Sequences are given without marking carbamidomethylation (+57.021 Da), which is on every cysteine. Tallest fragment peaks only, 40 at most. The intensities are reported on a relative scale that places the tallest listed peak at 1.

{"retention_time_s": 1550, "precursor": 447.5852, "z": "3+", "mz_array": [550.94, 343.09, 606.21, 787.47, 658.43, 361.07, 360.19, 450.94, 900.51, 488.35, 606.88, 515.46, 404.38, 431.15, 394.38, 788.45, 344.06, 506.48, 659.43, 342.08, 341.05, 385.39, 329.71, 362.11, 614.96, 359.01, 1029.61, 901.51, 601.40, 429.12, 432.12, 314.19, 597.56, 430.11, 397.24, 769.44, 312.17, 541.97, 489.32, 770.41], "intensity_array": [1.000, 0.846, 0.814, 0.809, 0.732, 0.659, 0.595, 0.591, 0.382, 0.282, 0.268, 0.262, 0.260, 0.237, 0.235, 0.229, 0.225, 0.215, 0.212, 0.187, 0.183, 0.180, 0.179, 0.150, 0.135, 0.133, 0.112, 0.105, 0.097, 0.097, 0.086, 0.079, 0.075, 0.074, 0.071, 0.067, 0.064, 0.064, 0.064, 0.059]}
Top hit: SLEELSKLVPPE, very likely
Modifications: none | Precursor mass error: +7.7 ppm | Share of listed intensity explained: 30% | Protein match: Calcium-transporting ATPase type 2C member 1 (ATP2C1, P98194) | Protein positions: 127-138 | Protein's organism: Homo sapiens | Precursor neutral mass: 1339.734 Da | Specificity: one end was not made by the enzyme
What each peak is:
312.17	b3-H2O
342.08	y3
385.39	y7^2 or b7-H2O^2
394.38	b7^2
431.15	a4
450.94	b8^2
506.48	y9^2
597.56	b11^2
787.47	b7
788.45	b7 M+1
900.51	b8
901.51	b8 M+1

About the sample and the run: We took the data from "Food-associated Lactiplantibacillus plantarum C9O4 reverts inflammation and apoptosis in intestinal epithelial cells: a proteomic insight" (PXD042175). The analysed material came from Homo sapiens. Conditions of this sample: strain: NCM460; material: colonic epithelial cells; treatment: none (untreated); medium: M3Base medium with 10% FBS. The proteins were cleaved with trypsin. MS/MS on Orbitrap Fusion, fragmentation by HCD. Fragment m/z values are accurate only to about 0.5.